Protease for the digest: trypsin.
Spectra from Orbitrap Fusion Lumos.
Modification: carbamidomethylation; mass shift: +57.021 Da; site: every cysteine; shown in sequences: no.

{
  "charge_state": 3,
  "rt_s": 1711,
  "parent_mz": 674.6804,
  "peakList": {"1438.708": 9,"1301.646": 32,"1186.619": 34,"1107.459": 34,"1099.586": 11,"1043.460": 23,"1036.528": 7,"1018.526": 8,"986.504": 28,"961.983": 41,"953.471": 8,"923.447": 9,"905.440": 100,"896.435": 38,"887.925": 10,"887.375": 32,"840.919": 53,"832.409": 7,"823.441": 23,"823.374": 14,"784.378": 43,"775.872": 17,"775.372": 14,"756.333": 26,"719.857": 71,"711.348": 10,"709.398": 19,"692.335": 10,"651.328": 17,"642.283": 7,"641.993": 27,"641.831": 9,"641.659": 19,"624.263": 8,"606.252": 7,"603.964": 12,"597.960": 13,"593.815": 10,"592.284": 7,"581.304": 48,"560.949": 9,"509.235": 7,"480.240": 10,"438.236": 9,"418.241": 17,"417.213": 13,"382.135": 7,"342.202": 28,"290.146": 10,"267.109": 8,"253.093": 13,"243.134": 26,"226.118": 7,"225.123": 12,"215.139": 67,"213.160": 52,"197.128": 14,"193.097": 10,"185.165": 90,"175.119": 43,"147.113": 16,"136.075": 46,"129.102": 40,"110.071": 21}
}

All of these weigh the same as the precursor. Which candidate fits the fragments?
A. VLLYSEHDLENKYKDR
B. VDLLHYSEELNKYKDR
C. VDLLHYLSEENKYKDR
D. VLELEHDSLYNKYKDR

Final answer: D, VLELEHDSLYNKYKDR. Matched b and y ion counts: 9 for A, 7 for B, 7 for C and 22 for D.

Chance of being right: 0.99
Annotated peaks: 905.440 y14^2+, 185.165 a2, 719.857 y11^2+, 840.919 y13^2+, 213.160 b2, 581.304 y4, 136.075 imm Y, 175.119 y1, 784.378 y12^2+, 961.983 y15^2+, 896.435 y14-H2O^2+, 1186.619 y9, 1301.646 y10, 986.504 y7, 342.202 b3, 641.993 y15^3+ 13C, 823.441 y6, 110.071 imm H, 641.659 y15^3+, 709.398 y5, 775.872 y12-NH3^2+, 651.328 y10^2+, 418.241 y3, 775.372 y12-H2O^2+, 253.093 internal HD, 603.964 y14^3+, 1099.586 y8, 593.815 y9^2+, 290.146 y2, 711.348 y11-NH3^2+, 1438.708 y11, 560.949 y13^3+, 923.447 b8, 267.109 internal EH, 1018.526 b9-H2O, 953.471 y15-NH3^2+, 509.235 internal ELEH, 832.409 y13-NH3^2+, 1036.528 b9, 382.135 internal EHD
Probably mixed in: EIGYMNGM[Oxidation]YQK, 2+, precursor 675.30. Ions: 147.113 y1, 243.134 b2, 438.236 y3, 756.333 y6, 887.375 y7, 1107.459 y9